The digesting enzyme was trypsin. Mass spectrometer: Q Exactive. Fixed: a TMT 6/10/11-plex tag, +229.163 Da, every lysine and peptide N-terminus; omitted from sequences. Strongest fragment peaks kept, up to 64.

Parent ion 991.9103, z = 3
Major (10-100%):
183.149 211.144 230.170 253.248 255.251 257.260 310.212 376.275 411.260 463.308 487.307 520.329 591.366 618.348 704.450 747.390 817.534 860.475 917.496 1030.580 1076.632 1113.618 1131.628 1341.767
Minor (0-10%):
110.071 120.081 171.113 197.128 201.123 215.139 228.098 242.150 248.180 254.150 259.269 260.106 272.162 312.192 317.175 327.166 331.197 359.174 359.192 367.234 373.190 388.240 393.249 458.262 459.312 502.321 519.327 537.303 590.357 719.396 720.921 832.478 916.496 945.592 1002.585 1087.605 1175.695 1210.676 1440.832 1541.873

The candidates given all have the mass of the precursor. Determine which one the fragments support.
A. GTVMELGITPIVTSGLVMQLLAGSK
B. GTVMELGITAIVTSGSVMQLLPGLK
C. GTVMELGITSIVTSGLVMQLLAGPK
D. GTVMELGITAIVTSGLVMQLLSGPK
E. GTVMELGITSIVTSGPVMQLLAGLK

A - GTVMELGITPIVTSGLVMQLLAGSK. Matched b and y ions by option: 20 for A, 9 for B, 9 for C, 9 for D and 9 for E.

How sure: 99%
Fragment annotation:
376.28,y1+
463.31,y2+
520.33,y3+
591.37,y4+
704.45,y5+
817.53,y6+
945.59,y7+
1076.63,y8+
1175.70,y9+
388.24,b2+
487.31,b3+
618.35,b4+
747.39,b5+
860.48,b6+
917.50,b7+
1030.58,b8+
1131.63,b9+
1341.77,b11+
1440.83,b12+
1541.87,b13+
502.32,y3-H2O+
1113.62,b9-H2O+
1210.68,b10-H2O+
459.31,a3+
590.36,a4+
719.40,a5+
832.48,a6+
1002.59,a8+
171.11,int(LG)
183.15,int(PI-CO)
197.13,int(IT-H2O)
201.12,int(TV)
211.14,int(PI)
215.14,int(IT)
242.15,int(QL)
254.15,int(GIT-H2O)
260.11,int(MQ)
272.16,int(GIT)
310.21,int(PIV)
312.19,int(ITP)
359.17,int(VMQ)
359.19,int(TSGL)
373.19,int(MQL)
411.26,int(TPIV)
230.17,intact tag